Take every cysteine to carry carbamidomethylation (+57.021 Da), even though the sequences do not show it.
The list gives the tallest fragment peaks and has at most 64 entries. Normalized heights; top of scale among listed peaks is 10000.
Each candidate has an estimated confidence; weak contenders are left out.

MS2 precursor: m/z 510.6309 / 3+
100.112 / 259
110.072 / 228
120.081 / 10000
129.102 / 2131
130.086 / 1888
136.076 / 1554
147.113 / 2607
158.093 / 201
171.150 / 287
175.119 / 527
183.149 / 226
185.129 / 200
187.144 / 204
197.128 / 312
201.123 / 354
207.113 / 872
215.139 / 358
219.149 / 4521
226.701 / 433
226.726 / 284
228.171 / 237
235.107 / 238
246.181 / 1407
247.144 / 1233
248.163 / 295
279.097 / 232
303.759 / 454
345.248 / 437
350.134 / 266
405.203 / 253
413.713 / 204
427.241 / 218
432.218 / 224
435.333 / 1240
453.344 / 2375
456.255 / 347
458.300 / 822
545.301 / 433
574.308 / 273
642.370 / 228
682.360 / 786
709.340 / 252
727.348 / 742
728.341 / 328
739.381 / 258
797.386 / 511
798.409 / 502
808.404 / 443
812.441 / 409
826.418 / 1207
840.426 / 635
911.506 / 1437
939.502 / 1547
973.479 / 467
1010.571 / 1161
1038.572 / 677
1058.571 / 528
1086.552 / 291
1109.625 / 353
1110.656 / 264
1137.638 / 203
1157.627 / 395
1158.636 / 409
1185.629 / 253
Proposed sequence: VFVGNRPTNSIVVK - 0.90
Mods: none
Theoretical neutral mass: 1528.8726 Da
Bonds covered: 4 of 13
Protein's organism: Drosophila melanogaster
Precursor neutral mass: 1528.871 Da
Annotated peaks: imm. F 120.08, y1-H2O+ 129.10, y1-NH3+ 130.09, y1+ 147.11, int(SI) 201.12, a2+ 219.15, y2-H2O+ 228.17, y2+ 246.18, b2+ 247.14, y3+ 345.25, b8-H2O++ 427.24, y12++ 642.37, y10-H2O+ 1109.63, b11+ 1185.63

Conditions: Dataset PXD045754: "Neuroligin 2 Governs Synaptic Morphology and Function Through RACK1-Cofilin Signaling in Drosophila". Taxon: Drosophila melanogaster. Conditions of this sample: extract: affinity pull-down. Proteins were subjected to digestion with trypsin. Peptides were fragmented with HCD and the spectra were recorded on Q Exactive.